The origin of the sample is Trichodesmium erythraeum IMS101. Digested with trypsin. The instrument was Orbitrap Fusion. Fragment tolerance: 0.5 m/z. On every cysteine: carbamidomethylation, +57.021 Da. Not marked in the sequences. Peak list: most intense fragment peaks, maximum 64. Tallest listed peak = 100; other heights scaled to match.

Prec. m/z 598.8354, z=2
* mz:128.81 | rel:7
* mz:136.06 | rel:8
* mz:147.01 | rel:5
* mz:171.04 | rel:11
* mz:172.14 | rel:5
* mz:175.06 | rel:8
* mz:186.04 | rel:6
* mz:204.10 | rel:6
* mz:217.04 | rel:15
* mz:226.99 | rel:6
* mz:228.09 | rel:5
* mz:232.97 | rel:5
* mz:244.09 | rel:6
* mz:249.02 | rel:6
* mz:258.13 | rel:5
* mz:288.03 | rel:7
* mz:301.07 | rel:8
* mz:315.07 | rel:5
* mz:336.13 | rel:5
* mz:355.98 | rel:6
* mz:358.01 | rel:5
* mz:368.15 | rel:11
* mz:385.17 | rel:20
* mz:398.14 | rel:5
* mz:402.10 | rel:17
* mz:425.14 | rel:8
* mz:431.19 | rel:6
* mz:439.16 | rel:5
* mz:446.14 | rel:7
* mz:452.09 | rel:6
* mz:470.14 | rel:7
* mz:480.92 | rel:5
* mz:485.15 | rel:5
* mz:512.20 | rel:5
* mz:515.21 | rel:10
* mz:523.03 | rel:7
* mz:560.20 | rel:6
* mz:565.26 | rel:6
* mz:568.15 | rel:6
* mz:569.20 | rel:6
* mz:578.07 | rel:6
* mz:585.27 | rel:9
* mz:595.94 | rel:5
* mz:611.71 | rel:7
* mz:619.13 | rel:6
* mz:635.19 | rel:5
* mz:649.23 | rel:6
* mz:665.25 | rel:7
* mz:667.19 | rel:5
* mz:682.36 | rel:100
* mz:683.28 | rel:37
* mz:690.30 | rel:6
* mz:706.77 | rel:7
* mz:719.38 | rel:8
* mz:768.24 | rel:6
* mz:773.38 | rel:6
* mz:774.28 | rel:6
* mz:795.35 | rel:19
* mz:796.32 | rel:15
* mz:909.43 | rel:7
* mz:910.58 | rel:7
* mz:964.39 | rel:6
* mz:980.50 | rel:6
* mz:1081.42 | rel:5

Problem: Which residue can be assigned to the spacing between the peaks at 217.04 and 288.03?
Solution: For a gap of 70.99, the match is alanine (A), with residue mass 71.04.

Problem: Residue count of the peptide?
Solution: Length: 11 residues.

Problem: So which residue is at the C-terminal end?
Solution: The residue is arginine (R).

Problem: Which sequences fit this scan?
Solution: TDANLPSLPIR
Assignment confidence: secure, 99%

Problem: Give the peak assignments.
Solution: 175.06 y(1); 217.04 b(2); 288.03 b(3); 368.15 y(3)-NH3; 385.17 y(3); 402.10 b(4); 515.21 b(5); 585.27 y(5); 682.36 y(6); 683.28 y(6) 13C; 795.35 y(7) or b(8)-NH3; 980.50 y(9)

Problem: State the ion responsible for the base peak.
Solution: Peak at m/z 682.36, assigned y(6): the last 6 residues (PSLPIR), charge 1+.

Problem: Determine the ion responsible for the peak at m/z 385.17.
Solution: The identity of the m/z 385.17 peak is y(3): the last 3 residues (PIR), charge 1+.

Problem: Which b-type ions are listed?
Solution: b2, b3, b4 and b5.